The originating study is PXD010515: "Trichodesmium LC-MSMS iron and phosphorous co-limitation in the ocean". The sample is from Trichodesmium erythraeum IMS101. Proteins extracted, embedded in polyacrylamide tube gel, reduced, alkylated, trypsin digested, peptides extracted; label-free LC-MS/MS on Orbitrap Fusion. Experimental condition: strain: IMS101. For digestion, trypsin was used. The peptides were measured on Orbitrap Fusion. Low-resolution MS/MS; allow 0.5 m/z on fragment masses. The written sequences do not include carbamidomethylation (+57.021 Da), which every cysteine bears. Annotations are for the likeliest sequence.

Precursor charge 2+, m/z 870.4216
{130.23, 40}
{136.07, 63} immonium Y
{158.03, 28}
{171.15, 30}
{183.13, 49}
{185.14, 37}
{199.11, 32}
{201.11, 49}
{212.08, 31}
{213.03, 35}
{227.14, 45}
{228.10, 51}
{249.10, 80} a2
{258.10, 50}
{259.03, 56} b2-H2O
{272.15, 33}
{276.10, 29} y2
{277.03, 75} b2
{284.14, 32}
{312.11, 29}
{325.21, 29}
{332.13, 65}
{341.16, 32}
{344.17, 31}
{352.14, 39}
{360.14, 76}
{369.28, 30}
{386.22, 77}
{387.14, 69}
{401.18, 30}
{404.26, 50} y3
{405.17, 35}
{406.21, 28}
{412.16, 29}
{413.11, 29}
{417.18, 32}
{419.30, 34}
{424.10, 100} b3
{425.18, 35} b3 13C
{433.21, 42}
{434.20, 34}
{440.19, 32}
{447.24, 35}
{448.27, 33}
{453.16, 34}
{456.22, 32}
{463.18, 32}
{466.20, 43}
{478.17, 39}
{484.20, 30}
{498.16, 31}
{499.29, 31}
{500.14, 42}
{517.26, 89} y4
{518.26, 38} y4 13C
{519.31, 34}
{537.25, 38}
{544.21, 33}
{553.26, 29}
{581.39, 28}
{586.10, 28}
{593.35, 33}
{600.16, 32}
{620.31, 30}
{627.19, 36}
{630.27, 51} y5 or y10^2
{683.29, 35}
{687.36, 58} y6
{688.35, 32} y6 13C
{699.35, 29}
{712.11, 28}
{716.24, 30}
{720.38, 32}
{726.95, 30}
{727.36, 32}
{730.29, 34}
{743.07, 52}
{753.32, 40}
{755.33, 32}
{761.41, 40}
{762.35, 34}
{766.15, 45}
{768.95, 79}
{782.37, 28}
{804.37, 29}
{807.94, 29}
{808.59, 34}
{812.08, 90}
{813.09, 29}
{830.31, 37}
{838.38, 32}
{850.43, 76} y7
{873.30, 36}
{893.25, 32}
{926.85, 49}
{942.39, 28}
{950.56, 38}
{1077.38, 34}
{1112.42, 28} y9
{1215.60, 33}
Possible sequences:
#1 M[Oxidation]EFGFYVYGLIQEK: near certain
Modified residues: oxidation on M1; Elemental formula: C83H118N16O23S; Calculated mass: 1738.8276 Da; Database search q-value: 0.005; From protein: Gas vesicle synthesis GvpLGvpF (Tery_2339, Q112L5); Residues: 1-14; Order not fixed by the main ion series: M1-E2, G4-F5, Y6-V7, G9-L10, E13-K14